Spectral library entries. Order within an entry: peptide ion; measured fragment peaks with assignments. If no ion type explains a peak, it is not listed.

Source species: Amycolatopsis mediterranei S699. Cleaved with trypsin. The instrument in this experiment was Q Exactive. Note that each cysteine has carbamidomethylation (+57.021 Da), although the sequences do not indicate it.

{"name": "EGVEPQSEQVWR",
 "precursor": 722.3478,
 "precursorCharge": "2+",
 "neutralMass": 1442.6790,
 "ions": [[101.071, 4, "immonium Q"], [102.055, 39, "a1"], [159.076, 3, "a2"], [169.060, 17, "b2-H2O"], [175.119, 25, "y1"], [187.071, 67, "b2"], [198.124, 4, "internal-PQ-CO"], [226.118, 27, "internal-PQ"], [229.118, 20, "internal-VE"], [258.144, 12, "a3"], [268.128, 32, "b3-H2O"], [286.139, 49, "b3"], [361.198, 38, "y2"], [387.187, 5, "a4"], [397.171, 4, "b4-H2O"], [415.183, 13, "b4"], [442.195, 3, "internal-EPQS"], [460.264, 11, "y3"], [506.750, 9, "y8-NH3++"], [515.258, 36, "y8++"], [717.368, 10, "y5"], [804.397, 49, "y6"], [915.436, 4, "y7-NH3"], [932.450, 12, "y7"], [1012.484, 4, "y8-NH3"], [1029.509, 100, "y8"], [1140.533, 3, "y9-H2O"], [1158.552, 4, "y9"]]}
Estimated probability: 99%

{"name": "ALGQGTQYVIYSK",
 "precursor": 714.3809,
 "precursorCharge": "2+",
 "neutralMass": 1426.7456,
 "ions": [[101.071, 15, "immonium Q"], [129.102, 15, "y1-H2O"], [130.086, 4, "y1-NH3"], [136.075, 6, "immonium Y"], [147.112, 17, "y1"], [157.133, 100, "a2"], [171.111, 4, "internal-LG"], [185.128, 67, "b2"], [186.087, 30, "internal-GQ"], [216.133, 5, "y2-H2O"], [234.144, 44, "y2"], [242.148, 5, "b3"], [243.108, 4, "internal-GQG"], [287.132, 4, "internal-QGT"], [299.170, 6, "internal-LGQ"], [370.212, 5, "b4"], [397.207, 68, "y3"], [450.195, 6, "internal-GTQY"], [510.291, 42, "y4"], [520.778, 4, "y9-H2O++"], [584.800, 15, "y10-H2O++"], [609.360, 25, "y5"], [613.800, 4, "y11-NH3++"], [772.422, 30, "y6"], [883.448, 5, "y7-NH3"], [900.473, 22, "y7"], [918.458, 5, "b9"], [1001.521, 19, "y8"], [1014.516, 4, "b10-NH3"], [1040.539, 6, "y9-H2O"], [1058.551, 67, "y9"], [1225.610, 5, "y11-H2O"], [1243.639, 33, "y11"]]}
Estimated probability: 99%

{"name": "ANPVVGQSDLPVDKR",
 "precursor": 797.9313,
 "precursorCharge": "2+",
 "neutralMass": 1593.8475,
 "ions": [[158.092, 3, "a2"], [169.060, 3, "b2-NH3"], [169.133, 28, "internal-PV-CO"], [175.119, 27, "y1"], [186.087, 23, "b2"], [197.128, 39, "internal-PV"], [255.146, 5, "a3"], [283.139, 34, "b3"], [296.197, 21, "internal-PVV"], [303.214, 74, "y2"], [311.170, 4, "internal-NPV"], [354.213, 26, "a4"], [365.179, 9, "b4-NH3"], [382.209, 48, "b4"], [464.249, 13, "b5-NH3"], [481.273, 17, "b5"], [557.793, 14, "y10++"], [607.328, 16, "y11++"], [614.363, 37, "y5"], [666.354, 3, "b7"], [696.874, 4, "y13-NH3++"], [705.390, 100, "y13++"], [727.442, 28, "y6"], [842.465, 11, "y7"], [929.512, 25, "y8"], [1040.540, 4, "y9-NH3"], [1057.552, 12, "y9"], [1097.554, 4, "y10-NH3"], [1114.586, 98, "y10"], [1213.653, 70, "y11"], [1409.748, 5, "y13"]]}
Estimated probability: 99%

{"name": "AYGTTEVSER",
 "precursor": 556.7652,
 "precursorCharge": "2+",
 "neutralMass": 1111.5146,
 "ions": [[84.045, 3, "immonium E-H2O"], [102.055, 2, "immonium E"], [136.075, 75, "immonium Y"], [159.076, 3, "internal-GT"], [175.118, 11, "y1"], [207.112, 100, "a2"], [235.107, 27, "b2"], [292.128, 8, "b3"], [304.163, 3, "y2"], [374.161, 3, "y3-NH3"], [391.192, 13, "y3"], [430.707, 4, "y8-H2O++"], [490.261, 21, "y4"], [512.237, 3, "y9-H2O++"], [619.303, 20, "y5"], [720.352, 32, "y6"], [821.392, 12, "y7"], [860.403, 11, "y8-H2O"], [878.419, 92, "y8"]]}
Estimated probability: 99%

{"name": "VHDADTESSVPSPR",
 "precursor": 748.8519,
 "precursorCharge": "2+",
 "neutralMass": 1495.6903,
 "ions": [[110.071, 27, "immonium H"], [175.119, 4, "y1"], [209.139, 18, "a2"], [237.134, 79, "b2"], [253.093, 13, "internal-HD"], [352.162, 25, "b3"], [423.198, 4, "b4"], [456.255, 37, "y4"], [538.226, 6, "b5"], [642.356, 5, "y6"], [690.312, 6, "y13-H2O++"], [699.319, 67, "y13++"], [729.381, 17, "y7"], [858.432, 6, "y8"], [959.476, 23, "y9"], [1023.441, 5, "b10-H2O"], [1074.502, 26, "y10"], [1145.543, 34, "y11"], [1260.569, 100, "y12"]]}
Estimated probability: 99%